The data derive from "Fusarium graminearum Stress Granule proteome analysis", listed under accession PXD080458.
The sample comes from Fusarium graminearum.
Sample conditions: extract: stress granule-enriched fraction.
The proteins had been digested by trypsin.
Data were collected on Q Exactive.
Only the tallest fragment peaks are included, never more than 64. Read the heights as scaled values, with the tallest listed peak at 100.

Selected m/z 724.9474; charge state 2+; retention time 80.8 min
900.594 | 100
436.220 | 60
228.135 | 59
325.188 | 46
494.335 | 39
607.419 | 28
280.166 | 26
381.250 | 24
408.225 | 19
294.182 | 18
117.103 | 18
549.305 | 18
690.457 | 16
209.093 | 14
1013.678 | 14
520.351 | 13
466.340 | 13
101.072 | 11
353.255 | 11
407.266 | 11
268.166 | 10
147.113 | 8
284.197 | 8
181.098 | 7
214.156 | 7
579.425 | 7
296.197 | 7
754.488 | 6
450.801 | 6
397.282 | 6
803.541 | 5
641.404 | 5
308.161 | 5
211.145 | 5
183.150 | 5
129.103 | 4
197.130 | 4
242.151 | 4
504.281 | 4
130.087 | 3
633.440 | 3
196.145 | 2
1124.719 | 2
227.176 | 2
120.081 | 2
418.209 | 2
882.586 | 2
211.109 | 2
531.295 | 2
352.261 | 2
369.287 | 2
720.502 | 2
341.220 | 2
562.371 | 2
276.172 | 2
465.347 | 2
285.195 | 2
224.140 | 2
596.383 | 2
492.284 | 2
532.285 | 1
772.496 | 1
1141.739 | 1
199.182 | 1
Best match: [Gln->pyro-Glu]-QPVQLPLGLLIFK
Reliability: 99%
Mods: cyclisation to pyroglutamate on the N-terminus | Elemental formula: C72H117N15O16 | Precursor error: -0.0 ppm | Bonds covered: 11 of 12 | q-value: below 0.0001 | Protein: enoyl-[acyl-carrier-protein] reductase (FUG_LOCUS613, A0A2H3G8Q0) | Species: Gibberella zeae
Peak assignments:
  101.072 Imm-Q
  120.081 Imm-F
  129.103 y1-H2O
  130.087 y1-NH3
  147.113 y1
  181.098 a2
  183.150 internal-LP-CO
  197.130 internal-PV
  199.182 internal-LL-CO
  209.093 b2
  211.145 internal-LP
  214.156 internal-QL-CO
  227.176 internal-LL
  228.135 internal-VQ
  242.151 internal-QL
  268.166 internal-PLG
  276.172 y2-H2O
  280.166 a3
  284.197 internal-LGL
  294.182 y2
  308.161 b3
  325.188 internal-PVQ
  341.220 internal-VQL
  381.250 internal-LPLG
  397.282 internal-LGLL
  407.266 y3
  408.225 a4
  418.209 b4-H2O
  436.220 b4
  450.801 y8²⁺
  494.335 internal-PLGLL
  520.351 y4
  531.295 b5-H2O
  549.305 b5
  607.419 internal-PLGLLI
  633.440 y5
  690.457 y6
  803.541 y7
  900.594 y8
  1013.678 y9
  1124.719 y10-NH3
  1141.739 y10